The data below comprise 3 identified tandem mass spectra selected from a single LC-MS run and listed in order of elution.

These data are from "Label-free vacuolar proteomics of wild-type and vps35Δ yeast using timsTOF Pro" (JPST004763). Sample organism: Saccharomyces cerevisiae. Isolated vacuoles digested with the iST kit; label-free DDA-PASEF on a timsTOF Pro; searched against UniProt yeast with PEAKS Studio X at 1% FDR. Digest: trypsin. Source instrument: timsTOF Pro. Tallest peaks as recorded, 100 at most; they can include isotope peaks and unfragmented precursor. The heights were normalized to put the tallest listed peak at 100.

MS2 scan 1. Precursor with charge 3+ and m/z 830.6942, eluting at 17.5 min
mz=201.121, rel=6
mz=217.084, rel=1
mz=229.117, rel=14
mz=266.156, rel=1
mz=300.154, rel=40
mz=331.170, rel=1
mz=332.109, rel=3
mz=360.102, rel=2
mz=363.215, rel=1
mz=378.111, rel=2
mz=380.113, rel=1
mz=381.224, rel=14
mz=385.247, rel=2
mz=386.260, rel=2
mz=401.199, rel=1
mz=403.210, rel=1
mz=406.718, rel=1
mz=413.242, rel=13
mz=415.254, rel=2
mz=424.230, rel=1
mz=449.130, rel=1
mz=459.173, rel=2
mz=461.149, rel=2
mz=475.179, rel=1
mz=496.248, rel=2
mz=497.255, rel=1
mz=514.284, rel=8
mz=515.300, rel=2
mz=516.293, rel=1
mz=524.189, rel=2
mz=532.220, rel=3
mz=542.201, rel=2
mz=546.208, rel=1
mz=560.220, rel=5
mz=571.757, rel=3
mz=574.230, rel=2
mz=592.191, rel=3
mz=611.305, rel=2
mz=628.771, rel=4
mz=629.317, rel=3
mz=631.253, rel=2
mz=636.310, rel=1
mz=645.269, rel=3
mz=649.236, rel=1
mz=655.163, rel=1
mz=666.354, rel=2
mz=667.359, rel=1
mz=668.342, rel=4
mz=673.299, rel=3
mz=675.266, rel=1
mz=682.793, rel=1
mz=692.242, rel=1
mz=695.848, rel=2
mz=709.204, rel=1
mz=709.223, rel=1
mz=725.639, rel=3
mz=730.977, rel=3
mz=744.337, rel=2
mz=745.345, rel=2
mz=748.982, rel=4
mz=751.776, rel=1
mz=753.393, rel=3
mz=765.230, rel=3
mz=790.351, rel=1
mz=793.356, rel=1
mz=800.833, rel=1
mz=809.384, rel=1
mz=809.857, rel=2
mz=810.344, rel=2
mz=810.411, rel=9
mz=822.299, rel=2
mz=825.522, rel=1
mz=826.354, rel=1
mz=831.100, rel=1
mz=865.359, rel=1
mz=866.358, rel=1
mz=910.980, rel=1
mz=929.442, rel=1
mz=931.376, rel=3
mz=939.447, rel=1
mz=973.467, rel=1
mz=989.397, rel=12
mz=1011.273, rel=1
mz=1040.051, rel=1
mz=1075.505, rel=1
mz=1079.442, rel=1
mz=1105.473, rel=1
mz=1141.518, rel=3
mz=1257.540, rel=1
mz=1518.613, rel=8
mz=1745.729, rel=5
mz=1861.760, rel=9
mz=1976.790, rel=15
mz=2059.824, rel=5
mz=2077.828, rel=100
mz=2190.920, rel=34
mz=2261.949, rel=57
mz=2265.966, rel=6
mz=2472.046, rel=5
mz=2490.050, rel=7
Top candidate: DIAITDDEVMMDSDEGSGLDPHK 0.99
Modified residues: none
Monoisotopic mass: 2489.0574 Da
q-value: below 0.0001
From protein: Congo red hypersensitive protein 2 (UTR2, P32623)
Annotation: 201.121 [a2], 229.117 [b2], 300.154 [b3], 332.109 [internal TDD], 360.102 [internal DDE], 363.215 [y3-H2O], 378.111 [internal MMD], 381.224 [y3], 385.247 [a4], 413.242 [b4], 449.130 [internal MDSD], 459.173 [internal DDEV], 461.149 [internal TDDE], 496.248 [y4], 497.255 [y4 isotope], 514.284 [b5], 611.305 [b6-H2O], 628.771 [y12^2], 629.317 [b6], 666.354 [y6], 667.359 [y6 isotope], 730.977 [y20^3], 744.337 [b7], 745.345 [b7 isotope], 753.393 [y7], 800.833 [y15-NH3^2], 810.411 [y8], 865.359 [y16-NH3^2], 931.376 [y17^2], 939.447 [y9], 1141.518 [y11], 1518.613 [y14], 1861.760 [y17], 1976.790 [y18], 2059.824 [y19-H2O], 2077.828 [y19], 2190.920 [y20], 2261.949 [y21], 2490.050 [parent]

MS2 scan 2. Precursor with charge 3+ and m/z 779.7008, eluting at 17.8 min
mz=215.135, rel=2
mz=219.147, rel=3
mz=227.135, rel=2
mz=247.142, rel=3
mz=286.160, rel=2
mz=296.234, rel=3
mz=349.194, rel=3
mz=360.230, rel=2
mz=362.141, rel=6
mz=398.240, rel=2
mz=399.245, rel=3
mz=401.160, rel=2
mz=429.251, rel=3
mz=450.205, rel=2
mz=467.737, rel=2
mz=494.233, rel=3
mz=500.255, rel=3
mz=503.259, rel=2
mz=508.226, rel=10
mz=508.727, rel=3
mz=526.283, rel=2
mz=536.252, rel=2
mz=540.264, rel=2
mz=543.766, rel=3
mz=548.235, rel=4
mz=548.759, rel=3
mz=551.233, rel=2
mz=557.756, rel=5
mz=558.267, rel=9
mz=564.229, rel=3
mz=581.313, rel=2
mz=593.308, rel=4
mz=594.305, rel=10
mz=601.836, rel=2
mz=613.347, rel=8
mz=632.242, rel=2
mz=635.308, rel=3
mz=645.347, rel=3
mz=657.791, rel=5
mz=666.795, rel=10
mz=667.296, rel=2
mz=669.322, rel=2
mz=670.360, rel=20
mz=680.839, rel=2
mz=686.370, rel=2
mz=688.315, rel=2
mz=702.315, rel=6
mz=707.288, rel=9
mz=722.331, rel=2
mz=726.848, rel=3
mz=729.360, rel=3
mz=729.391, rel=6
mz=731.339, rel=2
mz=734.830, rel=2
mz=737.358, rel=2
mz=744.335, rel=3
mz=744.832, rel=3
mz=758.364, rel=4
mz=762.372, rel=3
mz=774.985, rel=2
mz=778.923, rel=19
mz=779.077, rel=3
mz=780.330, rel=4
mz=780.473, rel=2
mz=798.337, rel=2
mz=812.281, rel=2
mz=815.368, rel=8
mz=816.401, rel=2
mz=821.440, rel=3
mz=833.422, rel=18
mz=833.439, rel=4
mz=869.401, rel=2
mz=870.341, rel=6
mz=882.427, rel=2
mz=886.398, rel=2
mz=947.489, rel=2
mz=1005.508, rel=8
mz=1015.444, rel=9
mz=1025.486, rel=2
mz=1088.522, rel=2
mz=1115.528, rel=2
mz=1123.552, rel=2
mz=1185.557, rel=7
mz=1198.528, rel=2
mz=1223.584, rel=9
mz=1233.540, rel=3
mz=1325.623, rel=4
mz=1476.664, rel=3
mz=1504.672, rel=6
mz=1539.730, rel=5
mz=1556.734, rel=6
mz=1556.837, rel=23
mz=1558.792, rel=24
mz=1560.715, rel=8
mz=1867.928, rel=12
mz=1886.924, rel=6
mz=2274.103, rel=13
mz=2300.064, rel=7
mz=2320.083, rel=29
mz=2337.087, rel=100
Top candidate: ESYANHLAEVAM[Oxidation]ATYGLSHTR 0.99
Modified residues: oxidation on M12
Monoisotopic mass: 2336.0855 Da
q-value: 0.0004
From protein: Pleiotropic ABC efflux transporter of multiple drugs (PDR5, P33302)
Annotation: 362.141 [b3-H2O], 467.737 [y8^2], 500.255 [y4], 503.259 [y9^2], 508.226 [b9^2], 508.727 [b9^2 isotope], 548.759 [b10-H2O^2], 557.756 [b10^2], 613.347 [y5], 657.791 [b12-H2O^2], 666.795 [b12^2], 667.296 [b12^2 isotope], 670.360 [y6], 702.315 [b13^2], 744.335 [b14-NH3^2], 744.832 [b14-NH3^2 isotope], 758.364 [parent-CH4SO^3], 798.337 [b7-NH3], 815.368 [b7], 816.401 [y7-NH3], 833.422 [y7], 886.398 [b8], 1005.508 [y9], 1015.444 [b9], 1185.557 [b11], 1223.584 [y11], 1504.672 [b14], 1886.924 [y17], 2337.087 [parent]

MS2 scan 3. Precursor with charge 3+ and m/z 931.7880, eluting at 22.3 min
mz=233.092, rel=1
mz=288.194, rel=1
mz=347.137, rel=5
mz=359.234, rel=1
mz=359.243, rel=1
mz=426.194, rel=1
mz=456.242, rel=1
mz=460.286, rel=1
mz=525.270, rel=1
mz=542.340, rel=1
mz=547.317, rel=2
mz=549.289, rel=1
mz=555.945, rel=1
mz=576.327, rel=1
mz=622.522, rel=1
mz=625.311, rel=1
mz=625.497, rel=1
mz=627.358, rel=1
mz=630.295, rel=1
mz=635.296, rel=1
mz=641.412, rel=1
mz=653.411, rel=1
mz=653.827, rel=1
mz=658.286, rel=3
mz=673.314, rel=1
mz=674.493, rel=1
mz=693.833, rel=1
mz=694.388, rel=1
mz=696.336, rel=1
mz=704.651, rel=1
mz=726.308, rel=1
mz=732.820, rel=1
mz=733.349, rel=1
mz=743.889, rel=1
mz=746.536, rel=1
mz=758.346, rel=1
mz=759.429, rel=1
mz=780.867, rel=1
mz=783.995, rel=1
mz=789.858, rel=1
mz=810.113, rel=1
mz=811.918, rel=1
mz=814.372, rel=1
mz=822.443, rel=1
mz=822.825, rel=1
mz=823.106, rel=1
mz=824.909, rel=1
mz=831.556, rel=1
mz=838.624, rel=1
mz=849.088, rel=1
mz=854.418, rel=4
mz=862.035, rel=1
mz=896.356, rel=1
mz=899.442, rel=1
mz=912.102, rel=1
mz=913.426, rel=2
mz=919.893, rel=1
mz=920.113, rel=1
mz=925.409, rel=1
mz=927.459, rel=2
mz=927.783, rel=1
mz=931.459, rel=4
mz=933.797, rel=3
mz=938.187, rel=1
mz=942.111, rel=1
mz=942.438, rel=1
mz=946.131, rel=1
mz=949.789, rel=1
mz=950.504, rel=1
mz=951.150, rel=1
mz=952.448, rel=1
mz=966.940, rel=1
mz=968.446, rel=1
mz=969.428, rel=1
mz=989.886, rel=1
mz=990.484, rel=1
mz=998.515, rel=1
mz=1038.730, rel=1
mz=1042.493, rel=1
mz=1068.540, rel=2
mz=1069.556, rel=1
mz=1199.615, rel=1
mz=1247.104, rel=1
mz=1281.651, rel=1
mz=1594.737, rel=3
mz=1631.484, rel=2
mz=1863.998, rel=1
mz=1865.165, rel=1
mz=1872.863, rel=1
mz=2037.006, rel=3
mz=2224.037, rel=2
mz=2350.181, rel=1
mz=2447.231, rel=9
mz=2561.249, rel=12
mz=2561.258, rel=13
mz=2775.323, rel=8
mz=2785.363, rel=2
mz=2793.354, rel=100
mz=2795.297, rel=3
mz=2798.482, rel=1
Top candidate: TMNPDVVGDIESHSITFQQFSTAIR 0.90
Modified residues: none
Monoisotopic mass: 2792.3439 Da
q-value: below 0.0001
From protein: Restriction of telomere capping protein 5 (RTC5, Q12108)
Annotation: 233.092 [b2], 347.137 [b3], 359.234 [y3], 460.286 [y4], 547.317 [y5], 549.289 [y9^2], 658.286 [b6], 694.388 [y6], 732.820 [b14-H2O^2], 789.858 [b15-NH3^2], 811.918 [y14^2], 814.372 [b8], 822.443 [y7], 913.426 [b17-H2O^2], 950.504 [y8], 990.484 [y17^2], 1042.493 [b10], 1068.540 [y19^2], 2037.006 [y18], 2350.181 [y21], 2447.231 [y22], 2561.258 [y23], 2793.354 [parent]